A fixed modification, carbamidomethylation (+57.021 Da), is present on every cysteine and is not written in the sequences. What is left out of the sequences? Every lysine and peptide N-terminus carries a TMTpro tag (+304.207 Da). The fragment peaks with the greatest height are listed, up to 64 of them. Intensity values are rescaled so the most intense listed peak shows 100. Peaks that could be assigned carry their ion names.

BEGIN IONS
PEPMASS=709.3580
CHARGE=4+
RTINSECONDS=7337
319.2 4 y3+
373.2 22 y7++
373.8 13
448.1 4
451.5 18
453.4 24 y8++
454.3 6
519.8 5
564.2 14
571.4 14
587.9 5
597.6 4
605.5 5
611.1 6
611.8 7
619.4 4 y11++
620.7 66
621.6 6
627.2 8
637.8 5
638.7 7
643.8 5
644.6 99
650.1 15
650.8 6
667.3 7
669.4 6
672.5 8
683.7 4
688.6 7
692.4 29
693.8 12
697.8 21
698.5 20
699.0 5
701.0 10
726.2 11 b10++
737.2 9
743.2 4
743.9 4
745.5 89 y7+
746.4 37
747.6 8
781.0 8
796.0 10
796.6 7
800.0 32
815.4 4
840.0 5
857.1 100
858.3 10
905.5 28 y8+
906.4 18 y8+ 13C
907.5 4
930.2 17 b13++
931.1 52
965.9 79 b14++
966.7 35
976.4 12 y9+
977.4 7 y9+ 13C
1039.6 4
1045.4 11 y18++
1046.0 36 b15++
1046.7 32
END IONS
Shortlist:
1) EQSPLLHLDLFNFACPEAEGSR - almost certain
Molecular formula: C119[13C]7H193N31[15N]2O39S | Calculated mass: 2833.4030 Da | Precursor error: -0.0 ppm | Share of listed intensity explained: 31% | Bonds covered: 7 of 21 | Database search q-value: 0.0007 | Protein match: Coiled-coil domain-containing protein 177 (Ccdc177, Q3UHB8) | Precursor neutral mass: 2833.403 Da | Order taken from the database: E1-P4, L5-L10, N12-F13, P16-E19, G20-R22

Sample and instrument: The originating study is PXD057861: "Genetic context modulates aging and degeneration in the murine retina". This sample is of Mus musculus origin. Experimental condition: material: retina; mixed conditions: nine mouse strains at 4, 12 and 18 months, both sexes, plus pooled carrier channel. Proteins were proteolysed with trypsin. Spectra were recorded on Orbitrap Eclipse using CID fragmentation. Fragment tolerance: 0.5 m/z.